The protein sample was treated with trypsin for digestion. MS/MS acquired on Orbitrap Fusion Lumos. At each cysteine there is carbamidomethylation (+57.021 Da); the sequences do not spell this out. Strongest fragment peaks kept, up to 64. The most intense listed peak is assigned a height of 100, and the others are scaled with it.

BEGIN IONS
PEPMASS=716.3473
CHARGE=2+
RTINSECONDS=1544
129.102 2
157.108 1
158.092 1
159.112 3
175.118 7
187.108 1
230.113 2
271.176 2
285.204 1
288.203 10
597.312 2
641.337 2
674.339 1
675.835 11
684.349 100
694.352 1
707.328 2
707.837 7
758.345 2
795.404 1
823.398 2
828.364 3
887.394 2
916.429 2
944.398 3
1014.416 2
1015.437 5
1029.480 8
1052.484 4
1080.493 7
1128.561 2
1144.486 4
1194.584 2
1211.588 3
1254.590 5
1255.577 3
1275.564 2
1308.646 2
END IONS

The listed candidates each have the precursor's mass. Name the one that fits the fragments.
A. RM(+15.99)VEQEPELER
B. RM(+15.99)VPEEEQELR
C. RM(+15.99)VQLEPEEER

Option B. The number of matched b and y ions is 5 for A, 10 for B and 4 for C.

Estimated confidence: 0.99
Peak assignments: 175.118: y1+ +R, 288.203: y2+ +L, 674.339: y5+ +EQE, 1029.480: y8+ +PEE, 1128.561: y9+ +V, 1275.564: y10+ +M(+15.99), 758.345: b6+, 887.394: b7+ +E, 1015.437: b8+ +Q, 1144.486: b9+ +E, 157.108: y1-H2O+, 158.092: y1-NH3+, 271.176: y2-NH3+, 1211.588: y10-CH4SO+, 694.352: b6-CH4SO+, 1080.493: b9-CH4SO+, 684.349: precursor-CH4SO++, 707.328: precursor-H2O++, 707.837: precursor-NH3++